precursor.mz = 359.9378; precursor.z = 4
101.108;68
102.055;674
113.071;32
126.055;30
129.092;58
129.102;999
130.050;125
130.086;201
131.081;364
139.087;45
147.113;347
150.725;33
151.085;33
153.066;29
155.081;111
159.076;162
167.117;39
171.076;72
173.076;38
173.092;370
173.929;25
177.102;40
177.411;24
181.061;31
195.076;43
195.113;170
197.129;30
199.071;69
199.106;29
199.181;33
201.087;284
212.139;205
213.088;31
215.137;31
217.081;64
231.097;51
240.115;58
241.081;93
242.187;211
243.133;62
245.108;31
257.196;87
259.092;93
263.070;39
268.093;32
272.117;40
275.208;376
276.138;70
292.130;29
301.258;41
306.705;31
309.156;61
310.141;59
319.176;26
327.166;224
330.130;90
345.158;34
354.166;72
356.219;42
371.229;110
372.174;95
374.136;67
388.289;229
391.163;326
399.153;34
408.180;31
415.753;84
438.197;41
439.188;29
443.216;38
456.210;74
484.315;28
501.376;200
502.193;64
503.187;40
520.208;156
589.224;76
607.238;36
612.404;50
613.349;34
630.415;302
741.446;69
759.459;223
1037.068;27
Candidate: KM(+15.99)DESAEELLKK
Match confidence: 0.99
Modified residues: oxidation on M2
Elemental formula: C60H105N15O23S
Monoisotopic mass: 1435.7228 Da
Precursor error: -0.5 ppm
Intensity explained: 61%
Cleavages seen: 10 of 11
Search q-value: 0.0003
From protein: ATP synthase subunit alpha, chloroplastic (atpA, A0A891ZMQ0)
Location: 481-492
Neutral mass: 1435.722 Da
Annotation: y1 +K at 147.113 | y2 +K at 275.208 | y3 +L at 388.289 | y4 +L at 501.376 | y5 +E at 630.415 | y6 +E at 759.459 | y7++ +A at 415.753 | b2 +KM(+15.99) at 276.138 | b3 +D at 391.163 | b4 +E at 520.208 | b5 +S at 607.238 | y1-H2O at 129.102 | y1-NH3 at 130.086 | y2-H2O at 257.196 | y5-H2O at 612.404 | y5-H2O++ at 306.705 | y6-H2O at 741.446 | y6-H2O++ at 371.229 | b2-CH4SO at 212.139 | b3-CH4SO at 327.166 | b3-NH3 at 374.136 | b4-CH4SO at 456.210 | b4-H2O at 502.193 | b5-H2O at 589.224 | a1 at 101.108 | AEE internal at 330.130 | EEL-H2O internal at 354.166 | ELL internal at 356.219 | EEL internal at 372.174 | AEEL internal at 443.216 | ELLK internal at 484.315 | imm E at 102.055

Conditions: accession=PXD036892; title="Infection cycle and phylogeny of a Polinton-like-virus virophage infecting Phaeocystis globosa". Conditions of this sample: method: Q Exactive HF. The digest was prepared with trypsin. MS2 fragmentation method: HCD.